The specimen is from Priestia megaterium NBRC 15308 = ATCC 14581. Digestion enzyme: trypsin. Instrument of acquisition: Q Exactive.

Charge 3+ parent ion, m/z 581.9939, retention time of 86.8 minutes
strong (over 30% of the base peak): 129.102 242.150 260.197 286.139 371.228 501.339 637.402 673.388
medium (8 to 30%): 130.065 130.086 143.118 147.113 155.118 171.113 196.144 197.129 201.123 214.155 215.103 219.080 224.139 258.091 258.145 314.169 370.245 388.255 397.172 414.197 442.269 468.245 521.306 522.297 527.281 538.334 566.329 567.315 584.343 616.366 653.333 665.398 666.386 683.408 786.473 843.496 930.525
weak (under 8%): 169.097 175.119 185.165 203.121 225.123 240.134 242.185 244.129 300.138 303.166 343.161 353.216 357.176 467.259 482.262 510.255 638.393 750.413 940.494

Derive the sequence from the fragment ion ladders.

The precursor, m/z 581.9939 with charge state 3+, has neutral mass 1742.960 Da.

From a start of water plus a proton (19.018), the y ions read from the C-terminal end:
y1 147.113: +128.095 = K
y2 260.197: +113.084 = L/I
y3 388.255: +128.058 = Q
y4 501.339: +113.084 = L/I
y5 616.366: +115.027 = D
y6 673.388: +57.022 = G
y7 786.473: +113.085 = L/I
y8 843.496: +57.023 = G
y9 930.525: +87.029 = S
From the last y ion to the intact peptide (MH+): 813.44 = a gap, left open

b series, read from the N-terminus, starting from a proton (1.007):
b2 242.150: +241.143 = a gap that could be L/I + Q
b3 370.245: +128.095 = K
b5 584.343: +214.098 = a gap that could be D + V
b6 683.408: +99.065 = V

From b 683.408, y 930.525 and the neutral mass: 131.04 = M

That gives {241.143}K{214.098}VMSGLGDLQLK; these steps do not settle the rest. Mass does not tell L from I, so L stands for either.

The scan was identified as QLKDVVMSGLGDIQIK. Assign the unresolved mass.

QL accounts for the 241.143 gap (calc. 241.143).
DV accounts for the 214.098 gap (calc. 214.095).
Total: 1742.960 Da calculated, 1742.960 Da from the precursor.

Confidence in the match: very strong
Identified fragments: 129.102 y1-H2O, 130.086 y1-NH3, 143.118 GL-CO internal, 147.113 y1, 171.113 GL internal, 214.155 a2, 215.103 DV internal, 219.080 MS internal, 224.139 b2-H2O, 225.123 b2-NH3, 240.134 SGL-H2O internal, 242.150 b2, 242.185 y2-H2O, 244.129 KD internal, 258.145 SGL internal, 260.197 y2, 286.139 LGD internal, 314.169 DVV internal, 343.161 GLGD internal, 353.216 b3-NH3, 357.176 DIQ internal, 370.245 b3, 371.228 y3-NH3, 388.255 y3, 414.197 GDIQ internal, 442.269 KDVV internal, 467.259 b4-H2O, 468.245 b4-NH3, 501.339 y4, 566.329 b5-H2O, 567.315 b5-NH3, 584.343 b5, 616.366 y5, 665.398 b6-H2O, 666.386 b6-NH3, 673.388 y6, 683.408 b6, 786.473 y7, 843.496 y8, 930.525 y9, 940.494 b9-H2O